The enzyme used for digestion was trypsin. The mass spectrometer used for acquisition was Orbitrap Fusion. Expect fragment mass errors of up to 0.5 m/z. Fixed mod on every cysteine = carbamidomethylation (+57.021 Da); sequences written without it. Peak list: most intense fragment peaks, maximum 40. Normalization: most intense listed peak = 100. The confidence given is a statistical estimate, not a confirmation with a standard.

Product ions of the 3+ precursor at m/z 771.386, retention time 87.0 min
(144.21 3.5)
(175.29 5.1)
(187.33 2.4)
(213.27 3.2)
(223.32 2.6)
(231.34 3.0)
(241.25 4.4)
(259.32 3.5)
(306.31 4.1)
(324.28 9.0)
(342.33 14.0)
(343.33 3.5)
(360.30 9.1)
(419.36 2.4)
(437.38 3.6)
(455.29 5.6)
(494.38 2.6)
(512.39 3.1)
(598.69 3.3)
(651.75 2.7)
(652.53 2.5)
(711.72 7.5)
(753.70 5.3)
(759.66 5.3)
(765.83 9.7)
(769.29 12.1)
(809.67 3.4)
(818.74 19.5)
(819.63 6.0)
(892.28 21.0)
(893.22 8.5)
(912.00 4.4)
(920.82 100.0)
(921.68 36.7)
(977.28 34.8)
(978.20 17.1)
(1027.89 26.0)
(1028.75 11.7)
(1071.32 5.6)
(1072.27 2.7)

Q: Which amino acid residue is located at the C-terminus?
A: Arginine (R).

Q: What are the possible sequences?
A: (ac)-ESTLGFVDLLRDDYVEKDR
Confidence: good, 85%

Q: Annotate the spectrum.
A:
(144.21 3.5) a1+
(175.29 5.1) y1+
(187.33 2.4) ?
(213.27 3.2) ?
(223.32 2.6) ?
(231.34 3.0) ?
(241.25 4.4) ?
(259.32 3.5) ?
(306.31 4.1) ?
(324.28 9.0) ?
(342.33 14.0) ?
(343.33 3.5) ?
(360.30 9.1) b3+
(419.36 2.4) ?
(437.38 3.6) ?
(455.29 5.6) b4-H2O+
(494.38 2.6) ?
(512.39 3.1) ?
(598.69 3.3) ?
(651.75 2.7) ?
(652.53 2.5) ?
(711.72 7.5) y11++
(753.70 5.3) ?
(759.66 5.3) ?
(765.83 9.7) ?
(769.29 12.1) y12++
(809.67 3.4) ?
(818.74 19.5) y13++
(819.63 6.0) ?
(892.28 21.0) y14++
(893.22 8.5) ?
(912.00 4.4) ?
(920.82 100.0) y15++
(921.68 36.7) ?
(977.28 34.8) y16++
(978.20 17.1) ?
(1027.89 26.0) y17++
(1028.75 11.7) ?
(1071.32 5.6) y18++
(1072.27 2.7) ?